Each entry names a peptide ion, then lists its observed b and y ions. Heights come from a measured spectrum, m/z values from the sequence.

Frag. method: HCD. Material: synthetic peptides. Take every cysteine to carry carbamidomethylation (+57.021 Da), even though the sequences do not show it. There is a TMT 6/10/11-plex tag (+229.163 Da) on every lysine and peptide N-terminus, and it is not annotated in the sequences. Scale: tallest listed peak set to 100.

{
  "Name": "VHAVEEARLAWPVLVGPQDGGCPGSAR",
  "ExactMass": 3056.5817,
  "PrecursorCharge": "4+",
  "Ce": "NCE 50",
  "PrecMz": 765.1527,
  "mz": [175.12, 233.65, 244.13, 246.16, 269.17, 318.71, 329.24, 333.19, 383.23, 390.21, 435.92, 447.75, 466.30, 483.27, 487.26, 537.33, 561.32, 617.86, 636.40, 647.29, 653.38, 704.31, 746.42, 761.34, 765.45, 794.94, 844.48, 876.36, 894.49, 965.53, 1004.42, 1101.47, 1121.63, 1158.50, 1257.56, 1305.75, 1334.70],
  "h": [76, 23, 6, 13, 15, 5, 100, 9, 16, 16, 2, 18, 74, 7, 79, 57, 43, 21, 27, 11, 48, 14, 30, 99, 24, 13, 7, 44, 21, 13, 15, 8, 6, 12, 3, 9, 4],
  "label": ["y(1)", "b(2)(2+)", "y(5)(2+)", "y(2)", "b(3)(2+)", "b(4)(2+)", "b(1)", "y(3)", "b(5)(2+)", "y(4)", "b(10)(3+)", "b(6)(2+)", "b(2)", "b(7)(2+)", "y(5)", "b(3)", "b(8)(2+)", "b(9)(2+)", "b(4)", "y(6)", "b(10)(2+)", "y(7)", "b(11)(2+)", "y(8)", "b(5)", "b(12)(2+)", "b(13)(2+)", "y(9)", "b(6)", "b(7)", "y(10)", "y(11)", "b(8)", "y(12)", "y(13)", "b(10)", "b(23)(2+)"]
}

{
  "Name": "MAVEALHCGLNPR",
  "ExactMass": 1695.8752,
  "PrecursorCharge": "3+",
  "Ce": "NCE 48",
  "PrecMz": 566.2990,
  "mz": [175.12, 272.17, 361.21, 386.21, 432.25, 499.30, 531.32, 556.32, 660.36, 716.35, 731.40, 844.48, 853.41, 966.49],
  "h": [15, 24, 39, 5, 77, 4, 56, 25, 100, 42, 43, 8, 9, 2],
  "label": ["y(1)", "y(2)", "b(1)", "y(3)", "b(2)", "y(4)", "b(3)", "y(5)", "b(4)", "y(6)", "b(5)", "b(6)", "y(7)", "y(8)"]
}

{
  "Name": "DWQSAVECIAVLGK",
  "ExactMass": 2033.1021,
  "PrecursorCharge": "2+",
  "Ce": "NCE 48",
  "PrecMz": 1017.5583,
  "mz": [345.20, 376.28, 433.30, 531.28, 546.38, 645.45, 659.34, 716.49, 746.37, 817.40, 916.47, 1045.52, 1205.55],
  "h": [100, 15, 23, 25, 13, 4, 28, 4, 23, 20, 9, 5, 2],
  "label": ["b(1)", "y(1)", "y(2)", "b(2)", "y(3)", "y(4)", "b(3)", "y(5)", "b(4)", "b(5)", "b(6)", "b(7)", "b(8)"]
}